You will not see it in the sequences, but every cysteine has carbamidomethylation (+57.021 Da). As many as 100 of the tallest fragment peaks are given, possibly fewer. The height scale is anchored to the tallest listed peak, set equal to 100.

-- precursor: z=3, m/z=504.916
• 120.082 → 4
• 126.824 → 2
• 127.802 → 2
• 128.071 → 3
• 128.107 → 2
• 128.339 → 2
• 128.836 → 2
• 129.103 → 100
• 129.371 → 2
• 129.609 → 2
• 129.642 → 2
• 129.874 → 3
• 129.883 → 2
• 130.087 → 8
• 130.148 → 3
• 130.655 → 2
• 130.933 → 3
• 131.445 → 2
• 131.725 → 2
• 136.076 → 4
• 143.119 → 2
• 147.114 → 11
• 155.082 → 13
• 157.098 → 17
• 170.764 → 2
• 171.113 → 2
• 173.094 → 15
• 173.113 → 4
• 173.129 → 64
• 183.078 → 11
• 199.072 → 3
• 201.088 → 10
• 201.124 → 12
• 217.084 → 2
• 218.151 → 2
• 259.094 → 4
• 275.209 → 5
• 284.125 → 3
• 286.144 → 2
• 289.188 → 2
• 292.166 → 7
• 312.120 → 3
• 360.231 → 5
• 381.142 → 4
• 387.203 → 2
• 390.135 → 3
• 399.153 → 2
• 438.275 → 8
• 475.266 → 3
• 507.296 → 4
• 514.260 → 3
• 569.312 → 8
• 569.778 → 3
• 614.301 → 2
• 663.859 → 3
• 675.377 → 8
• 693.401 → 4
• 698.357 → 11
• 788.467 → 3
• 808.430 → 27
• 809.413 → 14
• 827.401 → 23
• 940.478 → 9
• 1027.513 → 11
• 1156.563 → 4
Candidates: {"GVEAESIEEMYKK": 0.99}
Molecular formula: C65H105N15O24S | Theoretical neutral mass: 1511.7178 Da | Share of listed intensity explained: 70% | Backbone bonds with an ion: 11 of 12 | Measured neutral mass: 1511.726 Da | Residues whose order the peaks leave open: G1-V2
Marked peaks: 147.114 -> y1 | 275.209 -> y2 | 438.275 -> y3 | 569.312 -> y4 | 698.357 -> y5 | 827.401 -> y6 | 940.478 -> y7 | 1027.513 -> y8 | 514.260 -> y8^2+ | 1156.563 -> y9 | 614.301 -> y10^2+ | 157.098 -> b2 | 286.144 -> b3 | 130.087 -> y1-17 | 569.778 -> y9-18^2+ | 129.103 -> a2 | 173.094 -> EA-28 internal | 173.129 -> SI-28 internal | 183.078 -> EA-18 internal | 199.072 -> ES-18 internal | 201.088 -> EA internal | 201.124 -> SI internal | 217.084 -> ES internal | 259.094 -> EE internal | 292.166 -> YK internal | 390.135 -> EEM internal | 136.076 -> Y immonium

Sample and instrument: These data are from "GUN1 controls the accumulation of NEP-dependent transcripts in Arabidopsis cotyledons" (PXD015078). The sample was taken from Arabidopsis thaliana. The sample: strain: Col-0; genotype: wild type; material: seedlings (cotyledons); treatment: lincomycin; time: 6 days after sowing; extract: soluble protein fraction. The digestion used trypsin. Mass spectrometer: Q Exactive.